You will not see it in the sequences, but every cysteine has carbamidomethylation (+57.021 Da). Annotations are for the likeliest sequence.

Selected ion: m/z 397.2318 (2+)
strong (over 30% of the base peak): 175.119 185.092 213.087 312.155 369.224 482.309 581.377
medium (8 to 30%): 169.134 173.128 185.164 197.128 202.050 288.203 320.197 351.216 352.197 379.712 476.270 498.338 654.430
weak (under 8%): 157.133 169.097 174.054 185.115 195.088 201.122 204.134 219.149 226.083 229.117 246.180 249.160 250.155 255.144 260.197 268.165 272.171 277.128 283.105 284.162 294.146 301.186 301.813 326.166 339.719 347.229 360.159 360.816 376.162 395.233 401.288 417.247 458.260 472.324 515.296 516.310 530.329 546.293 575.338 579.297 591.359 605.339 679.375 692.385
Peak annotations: 175.119: y1; 272.171: y2; 369.224: y3; 482.309: y4; 581.377: y5; 339.719: y6 2+; 213.087: b2; 312.155: b3; 255.144: y2-NH3; 351.216: y3-H2O; 352.197: y3-NH3; 294.146: b3-H2O; 185.092: a2; 284.162: a3; 169.134: internal PV-CO; 197.128: internal PV
Proposed sequence: DPVIPPR, 99%
Modifications: none | Formula: C36H60N10O10 | Calculated monoisotopic mass: 792.4494 Da | Mass error: -0.4 ppm | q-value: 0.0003 | Protein: Sulfide-quinone reductase (sqr, O67931) | Species: Aquifex aeolicus | Observed mass: 792.449 Da | Termini: one end was not made by the enzyme | Residues the ladder does not order: none

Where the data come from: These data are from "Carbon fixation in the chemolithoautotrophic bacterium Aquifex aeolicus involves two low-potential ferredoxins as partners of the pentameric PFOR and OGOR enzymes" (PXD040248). The sample was prepared from Aquifex aeolicus. Sample details: strain: VF5; material: cells; medium: SME mineral medium with thiosulfate under H2/CO2; time: late exponential phase; extract: total protein extract (5% SDS), S-Trap digestion. Digestion enzyme: trypsin. These are HCD spectra acquired on Q Exactive.